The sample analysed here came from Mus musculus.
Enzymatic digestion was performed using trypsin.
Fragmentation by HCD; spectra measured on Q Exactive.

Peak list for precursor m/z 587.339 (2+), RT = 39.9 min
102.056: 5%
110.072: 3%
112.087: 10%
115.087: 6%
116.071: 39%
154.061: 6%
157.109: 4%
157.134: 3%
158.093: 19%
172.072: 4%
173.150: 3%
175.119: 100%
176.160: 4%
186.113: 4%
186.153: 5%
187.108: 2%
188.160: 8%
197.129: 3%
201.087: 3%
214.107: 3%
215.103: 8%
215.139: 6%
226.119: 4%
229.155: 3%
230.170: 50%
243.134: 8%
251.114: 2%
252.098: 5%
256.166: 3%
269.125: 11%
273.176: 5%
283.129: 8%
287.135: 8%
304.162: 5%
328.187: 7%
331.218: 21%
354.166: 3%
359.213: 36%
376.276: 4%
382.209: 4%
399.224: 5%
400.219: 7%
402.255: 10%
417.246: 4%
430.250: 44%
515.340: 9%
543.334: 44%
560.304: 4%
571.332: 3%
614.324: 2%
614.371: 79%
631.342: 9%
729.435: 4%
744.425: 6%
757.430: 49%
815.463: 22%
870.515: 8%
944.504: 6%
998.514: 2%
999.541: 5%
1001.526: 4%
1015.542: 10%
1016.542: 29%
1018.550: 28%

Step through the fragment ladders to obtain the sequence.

Since the precursor at m/z 587.339 has charge 2+, its neutral mass is 1172.663 Da.

The y ions, taken from the C-terminus, build up from water plus a proton (19.018):
y1 175.119: +156.101 = R
y2 304.162: +129.043 = E
y3 417.246: +113.084 = L/I
y4 560.304: +143.058 = E(+14.02)
y5 631.342: +71.038 = A
y6 744.425: +113.083 = L/I
y7 815.463: +71.038 = A
Between the last y ion and the whole peptide (MH+): 358.21 = E with the terminal +229.16

Take a proton (1.007) as the start and read the b series from the N-terminus:
b1 359.213: +358.206 = E with the terminal +229.16
b2 430.250: +71.037 = A
b3 543.334: +113.084 = L/I
b4 614.371: +71.037 = A
b5 757.430: +143.059 = E(+14.02)
b6 870.515: +113.085 = L/I
MH+ less water exceeds the last b ion by 285.15, corresponding to possibly E + R, or V + W

Spectrum assigned to [TMT6plex]-EAIAE[Methyl]LER (calc. 1172.660 Da). These steps cannot tell L from I.

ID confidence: 90%
Annotation:
175.12  y_1
304.16  y_2
417.25  y_3
560.30  y_4
631.34  y_5
744.43  y_6
815.46  y_7
359.21  b_1
430.25  b_2
543.33  b_3
614.37  b_4
757.43  b_5
870.52  b_6
157.11  y_1-H2O
158.09  y_1-NH3
287.14  y_2-NH3
400.22  y_3-NH3
331.22  a_1
402.26  a_2
515.34  a_3
729.44  a_5
187.11  AE[Methyl]-CO internal
215.10  AE[Methyl] internal
215.14  LE-CO internal
243.13  LE internal
256.17  AIA internal
328.19  IAE[Methyl] internal
399.22  AIAE[Methyl] internal
102.06  immonium E
112.09  immonium R-NH3
230.17  cleaved tag